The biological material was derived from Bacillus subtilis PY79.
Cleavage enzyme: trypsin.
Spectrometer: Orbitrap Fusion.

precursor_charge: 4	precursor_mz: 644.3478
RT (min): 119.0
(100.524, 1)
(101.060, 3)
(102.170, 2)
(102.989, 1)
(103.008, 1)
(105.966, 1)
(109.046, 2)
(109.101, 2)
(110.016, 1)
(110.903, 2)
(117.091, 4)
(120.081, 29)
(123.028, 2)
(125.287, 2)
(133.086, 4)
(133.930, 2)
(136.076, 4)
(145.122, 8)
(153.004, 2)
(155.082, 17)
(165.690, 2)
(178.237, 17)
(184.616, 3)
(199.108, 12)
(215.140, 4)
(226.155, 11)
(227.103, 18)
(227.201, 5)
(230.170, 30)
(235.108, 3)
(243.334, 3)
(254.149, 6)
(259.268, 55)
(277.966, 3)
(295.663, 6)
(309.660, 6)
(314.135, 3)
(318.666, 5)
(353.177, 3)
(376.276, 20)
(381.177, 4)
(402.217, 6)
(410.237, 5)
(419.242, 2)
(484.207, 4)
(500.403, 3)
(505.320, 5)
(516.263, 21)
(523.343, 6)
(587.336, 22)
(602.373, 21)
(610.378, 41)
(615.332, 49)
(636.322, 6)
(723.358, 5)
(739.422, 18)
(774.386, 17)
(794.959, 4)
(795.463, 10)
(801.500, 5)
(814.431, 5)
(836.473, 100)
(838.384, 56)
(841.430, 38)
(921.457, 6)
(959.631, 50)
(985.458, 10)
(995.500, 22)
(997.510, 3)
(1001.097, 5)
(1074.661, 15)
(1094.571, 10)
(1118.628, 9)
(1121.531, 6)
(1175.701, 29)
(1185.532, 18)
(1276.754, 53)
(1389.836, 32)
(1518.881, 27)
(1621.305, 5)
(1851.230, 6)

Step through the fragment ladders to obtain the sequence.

The neutral mass calculated from the precursor m/z 644.3478 and charge 4+ is 2573.362 Da.

Beginning at water plus a proton (19.018), read the y ions from the C-terminus:
y1 376.276: +357.258 = K(+229.16)
y2 505.320: +129.044 = E
y3 602.373: +97.053 = P
y4 959.631: +357.258 = K(+229.16)
y5 1074.661: +115.030 = D
y6 1175.701: +101.040 = T
y7 1276.754: +101.053 = T
y8 1389.836: +113.082 = L/I
y9 1518.881: +129.045 = E
Remainder from the last y ion to MH+: 1055.49 = a stretch of undetermined residues

Start at 1.007 (a proton) and follow the b series from the N-terminus:
b? 636.322: +635.315 = a stretch of undetermined residues
b? 723.358: +87.036 = S
b? 838.384: +115.026 = D
b? 985.458: +147.074 = F
b? 1185.532: +200.074 = a gap consistent with A + E

From b 985.458, y 1518.881 and the neutral mass: 71.04 = A

The steps fix [635.315 Da]SDFAELTTDK(tmt)PEK(tmt), where a mass stands for residues that they leave open. Read L as L or I.

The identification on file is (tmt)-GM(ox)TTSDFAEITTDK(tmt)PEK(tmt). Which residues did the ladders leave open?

635.315: (tmt)-GM(ox)TT, 635.315 by calculation
Its calculated mass is 2573.350 Da, and the precursor gives 2573.362.

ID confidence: confident, 99%
Peak annotations: 376.276 is y1, 505.320 is y2, 602.373 is y3, 959.631 is y4, 1074.661 is y5, 1175.701 is y6, 1276.754 is y7, 1389.836 is y8, 1518.881 is y9, 795.463 is y10++, 636.322 is b4, 723.358 is b5, 838.384 is b6, 985.458 is b7, 1185.532 is b9, 774.386 is b6-CH4SO, 921.457 is b7-CH4SO, 1121.531 is b9-CH4SO, 120.081 is immonium F, 230.170 is cleaved tag
Likely interfering peptide: (tmt)-GDNVPEPGVPESFK(tmt) [z=3] - 402.217 is b2, 516.263 is b3, 523.343 is y2, 610.378 is y3, 615.332 is b4, 739.422 is y4, 836.473 is y5, 841.430 is b6, 995.500 is b8, 1094.571 is b9